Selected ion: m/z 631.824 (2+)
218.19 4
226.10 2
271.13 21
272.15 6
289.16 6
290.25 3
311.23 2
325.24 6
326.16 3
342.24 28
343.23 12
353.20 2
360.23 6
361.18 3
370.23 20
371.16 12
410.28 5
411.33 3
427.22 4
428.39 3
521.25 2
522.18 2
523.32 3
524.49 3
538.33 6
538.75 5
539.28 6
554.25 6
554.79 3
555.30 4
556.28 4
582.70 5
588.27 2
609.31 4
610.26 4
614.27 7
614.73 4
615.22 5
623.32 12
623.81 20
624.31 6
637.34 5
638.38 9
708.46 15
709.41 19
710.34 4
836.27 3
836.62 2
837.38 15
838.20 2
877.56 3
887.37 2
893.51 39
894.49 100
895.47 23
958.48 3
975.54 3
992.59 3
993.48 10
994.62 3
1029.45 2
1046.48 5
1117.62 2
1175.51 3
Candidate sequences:
1) VGNVGQANYAAAK 99%
Mods: none
Monoisotopic mass: 1261.6415 Da
Explained intensity: 37%
Bonds covered: 9 of 12
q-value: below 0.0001
Protein: 3-oxoacyl-[acyl-carrier-protein] reductase (AB1Y20_021028, A0AB34JHM0)
Location: 188-200
Neutral mass: 1261.633 Da
Peak annotations: y2 = 218.19; b3 = 271.13; y3 = 289.16; a4 or y4-H2O = 342.24; b4-NH3 = 353.20; y4 = 360.23; b4 = 370.23; b5-NH3 = 410.28; b5 = 427.22; y5 = 523.32; b6-NH3 = 538.33; b6 = 555.30; b7-NH3 = 609.31; p-NH3++ = 623.81; y6 = 637.34; y7 = 708.46; y9 = 893.51; y10-NH3 = 975.54; y10 = 992.59

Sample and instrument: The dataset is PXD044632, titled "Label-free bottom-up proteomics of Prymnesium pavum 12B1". Sample from Prymnesium parvum. The sample: strain: 12B1; material: lyophilized cell pellet; extract: tryptic peptides (urea/SDS lysate). The digest was prepared with trypsin. Spectra from Orbitrap Fusion, fragmentation method CID. Low-resolution MS/MS; allow 0.5 m/z on fragment masses.